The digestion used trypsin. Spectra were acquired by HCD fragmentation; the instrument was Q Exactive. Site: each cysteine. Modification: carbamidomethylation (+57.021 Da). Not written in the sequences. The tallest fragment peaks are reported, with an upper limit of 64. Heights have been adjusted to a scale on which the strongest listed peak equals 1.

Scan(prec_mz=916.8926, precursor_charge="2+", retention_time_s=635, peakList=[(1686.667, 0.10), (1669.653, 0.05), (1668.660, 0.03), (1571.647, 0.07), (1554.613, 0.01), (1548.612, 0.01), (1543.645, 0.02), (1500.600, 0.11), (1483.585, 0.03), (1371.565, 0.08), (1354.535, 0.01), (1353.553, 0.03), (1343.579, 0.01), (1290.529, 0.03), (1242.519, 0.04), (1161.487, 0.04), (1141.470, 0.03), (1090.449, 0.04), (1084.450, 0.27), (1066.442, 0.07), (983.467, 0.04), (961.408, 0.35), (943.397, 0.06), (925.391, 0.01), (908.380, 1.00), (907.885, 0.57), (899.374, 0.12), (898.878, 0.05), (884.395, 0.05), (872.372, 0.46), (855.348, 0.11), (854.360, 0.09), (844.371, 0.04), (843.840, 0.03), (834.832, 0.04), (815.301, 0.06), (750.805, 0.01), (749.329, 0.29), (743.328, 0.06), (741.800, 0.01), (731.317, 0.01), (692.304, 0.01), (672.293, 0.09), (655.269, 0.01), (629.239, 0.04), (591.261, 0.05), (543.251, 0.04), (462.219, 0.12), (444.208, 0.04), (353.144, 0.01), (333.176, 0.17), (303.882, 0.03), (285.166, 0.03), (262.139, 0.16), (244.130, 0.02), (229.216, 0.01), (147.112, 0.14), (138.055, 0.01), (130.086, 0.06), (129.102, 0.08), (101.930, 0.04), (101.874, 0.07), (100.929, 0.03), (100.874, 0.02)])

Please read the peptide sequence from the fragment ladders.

The precursor sits at m/z 916.8926 with charge 2+, so the neutral mass is 1831.771 Da.

y series from the C-terminal end, starting value H2O + H+ (19.018):
y1 147.112: +128.094 = K
y2 262.139: +115.027 = D
y3 333.176: +71.037 = A
y4 462.219: +129.043 = E
y5 591.261: +129.042 = E
y6 692.304: +101.043 = T
y7 749.329: +57.025 = G
y9 961.408: +212.079 = a gap that may be D + P (this step gives no order)
y10 1090.449: +129.041 = E
y11 1161.487: +71.038 = A
y12 1290.529: +129.042 = tentatively E
y14 1548.612: +258.083 = tentatively E + E
Subtracting the last y ion from MH+: 284.17 = a gap that may be Q + R (this step gives no order)

b ions in order from the N-terminus, measured from a proton (1.007):
b2 285.166: +284.159 = a gap that may be Q + R (this step gives no order)
b4 543.251: +258.085 = tentatively E + E
b5 672.293: +129.042 = tentatively E
b6 743.328: +71.035 = A
b7 872.372: +129.044 = E
b9 1084.450: +212.078 = a gap that may be D + P (this step gives no order)
b10 1141.470: +57.020 = G
b11 1242.519: +101.049 = T
b12 1371.565: +129.046 = E
b13 1500.600: +129.035 = E
b14 1571.647: +71.047 = A
b15 1686.667: +115.020 = D
From: last b ion; to: whole peptide (MH+ - H2O); difference: 128.10 = K

Combined: [284.159 Da][258.085 Da][129.042 Da]AE[212.078 Da]GTEEADK. These steps give only the mass of each gap.

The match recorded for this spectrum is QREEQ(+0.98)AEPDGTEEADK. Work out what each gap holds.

- QR: calculated 284.160, observed 284.159
- EE: calculated 258.085, observed 258.085
- Q(+0.98): calculated 129.043, observed 129.042
- PD: calculated 212.080, observed 212.078
Peptide mass: 1831.771 Da (calculated).

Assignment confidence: 0.99
Annotated peaks:
908.380 precursor-NH3++
907.885 precursor-H2O++
872.372 b7
961.408 y9
749.329 y7
1084.450 b9
333.176 y3
262.139 y2
147.112 y1
462.219 y4
855.348 b7-NH3
1500.600 b13
1686.667 b15
672.293 b5
854.360 b7-H2O
129.102 y1-H2O
1371.565 b12
1066.442 b9-H2O
1571.647 b14
743.328 b6
943.397 y9-H2O
130.086 y1-NH3
1669.653 b15-NH3
591.261 y5
1242.519 b11
834.832 b15-H2O++
444.208 y4-H2O
543.251 b4
1161.487 y11
844.371 a7
1090.449 y10
629.239 internal PDGTEE
1141.470 b10
285.166 b2
843.840 b15++
1483.585 b13-NH3
1290.529 y12
1353.553 b12-H2O
1668.660 b15-H2O
1543.645 a14
244.130 y2-H2O
750.805 b13++
1354.535 b12-NH3
1554.613 b14-NH3
692.304 y6
741.800 b13-H2O++
655.269 b5-NH3
731.317 y7-H2O
1548.612 y14